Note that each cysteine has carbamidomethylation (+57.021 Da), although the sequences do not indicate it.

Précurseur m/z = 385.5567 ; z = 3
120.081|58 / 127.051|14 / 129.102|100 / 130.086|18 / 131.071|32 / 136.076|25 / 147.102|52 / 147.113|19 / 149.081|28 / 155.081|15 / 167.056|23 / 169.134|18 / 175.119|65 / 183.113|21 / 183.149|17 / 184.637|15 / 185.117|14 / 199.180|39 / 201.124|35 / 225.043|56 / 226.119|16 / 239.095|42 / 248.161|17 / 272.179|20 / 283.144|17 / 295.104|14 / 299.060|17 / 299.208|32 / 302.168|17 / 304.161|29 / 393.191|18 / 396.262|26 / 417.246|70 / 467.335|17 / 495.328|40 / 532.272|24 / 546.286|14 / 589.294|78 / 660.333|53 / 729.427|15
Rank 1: KIGPVAGDLER, confident, 99%
Modified residues: none
Molecular formula: C50H87N15O16
Monoisotopic mass: 1153.6455 Da
Mass error: +2.4 ppm
Cleavages seen: 8 of 10
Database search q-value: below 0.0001
Protein match: EF-hand domain-containing protein (CHLRE_10g466650v5, A8I1S7)
Location: 282-292
Precursor neutral mass: 1153.648 Da
Order not shown by the fragments: K1-G3
Ion assignments:
120.081|58 "unknown" / 127.051|14 "unknown" / 129.102|100 "unknown" / 130.086|18 "unknown" / 131.071|32 "unknown" / 136.076|25 "unknown" / 147.102|52 "unknown" / 147.113|19 "unknown" / 149.081|28 "unknown" / 155.081|15 "unknown" / 167.056|23 "unknown" / 169.134|18 "unknown" / 175.119|65 "y_1" / 183.113|21 "unknown" / 183.149|17 "unknown" / 184.637|15 "unknown" / 185.117|14 "unknown" / 199.180|39 "unknown" / 201.124|35 "unknown" / 225.043|56 "unknown" / 226.119|16 "unknown" / 239.095|42 "unknown" / 248.161|17 "unknown" / 272.179|20 "unknown" / 283.144|17 "unknown" / 295.104|14 "unknown" / 299.060|17 "unknown" / 299.208|32 "b_3" / 302.168|17 "unknown" / 304.161|29 "y_2" / 393.191|18 "unknown" / 396.262|26 "b_4" / 417.246|70 "y_3" / 467.335|17 "a_5" / 495.328|40 "b_5" / 532.272|24 "y_4" / 546.286|14 "unknown" / 589.294|78 "y_5" / 660.333|53 "y_6" / 729.427|15 "unknown"

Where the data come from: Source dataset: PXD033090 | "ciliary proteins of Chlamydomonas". Sample: Chlamydomonas reinhardtii. Sample details: strain: 21gr (CC-1690, mt+); genotype: wild type; material: cilia. Proteins were cut into peptides with trypsin. Acquisition details: instrument Q Exactive HF, fragmentation HCD.